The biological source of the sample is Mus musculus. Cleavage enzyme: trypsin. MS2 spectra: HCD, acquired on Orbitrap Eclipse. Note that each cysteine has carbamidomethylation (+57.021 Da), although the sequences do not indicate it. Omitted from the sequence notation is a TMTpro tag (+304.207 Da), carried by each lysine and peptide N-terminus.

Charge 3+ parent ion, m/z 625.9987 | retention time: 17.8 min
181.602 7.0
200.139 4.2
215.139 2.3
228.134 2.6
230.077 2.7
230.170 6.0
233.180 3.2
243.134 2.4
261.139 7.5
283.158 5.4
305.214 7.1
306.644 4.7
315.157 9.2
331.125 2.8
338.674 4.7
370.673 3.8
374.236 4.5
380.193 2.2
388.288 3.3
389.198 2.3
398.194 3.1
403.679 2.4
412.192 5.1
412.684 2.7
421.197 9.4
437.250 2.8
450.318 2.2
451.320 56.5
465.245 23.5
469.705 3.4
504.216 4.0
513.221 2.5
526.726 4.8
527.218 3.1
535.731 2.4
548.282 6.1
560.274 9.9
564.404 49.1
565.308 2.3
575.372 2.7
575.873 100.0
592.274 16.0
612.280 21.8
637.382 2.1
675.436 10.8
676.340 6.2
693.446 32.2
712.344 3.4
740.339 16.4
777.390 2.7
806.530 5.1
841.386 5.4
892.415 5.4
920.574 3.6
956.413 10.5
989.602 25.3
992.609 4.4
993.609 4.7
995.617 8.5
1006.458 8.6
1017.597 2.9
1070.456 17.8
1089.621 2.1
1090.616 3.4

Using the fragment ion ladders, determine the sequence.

A neutral mass of 1874.974 Da follows from the precursor at m/z 625.9987 with charge 3+.

Reading from the C-terminal end, the y series starts at water plus a proton (19.018):
y1 451.320: +432.302 = K(+304.21)
y2 564.404: +113.084 = L/I
y3 693.446: +129.042 = E
y4 806.530: +113.084 = L/I
y5 920.574: +114.044 = N
From the final y ion to the whole peptide (MH+): 955.41 = a gap, not read here

In the b series, reading runs from the N-terminus and begins at a proton (1.007):
b1 465.245: +464.238 = C(+57.02) with the terminal +304.21
b2 612.280: +147.035 = M(+15.99)
b3 740.339: +128.059 = Q
b4 841.386: +101.047 = T
b5 956.413: +115.027 = D
b6 1070.456: +114.043 = N

Peptide matched to the spectrum: CM[Oxidation]QTDNLELK, computed mass 1874.973 Da. These steps cannot tell L from I.

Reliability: very high, 99%
Assignments: 200.139 = int. NL-CO | 215.139 = int. LE-CO | 228.134 = int. NL | 230.077 = int. DN | 243.134 = int. LE | 305.214 = whole tag | 331.125 = int. TDN | 437.250 = a_1 | 451.320 = y_1 | 465.245 = b_1 | 548.282 = b_2-CH4SO | 564.404 = y_2 | 612.280 = b_2 | 675.436 = y_3-H2O | 676.340 = b_3-CH4SO | 693.446 = y_3 | 712.344 = a_3 | 740.339 = b_3 | 777.390 = b_4-CH4SO | 806.530 = y_4 | 841.386 = b_4 | 892.415 = b_5-CH4SO | 920.574 = y_5 | 956.413 = b_5 | 1006.458 = b_6-CH4SO | 1017.597 = y_6-H2O | 1070.456 = b_6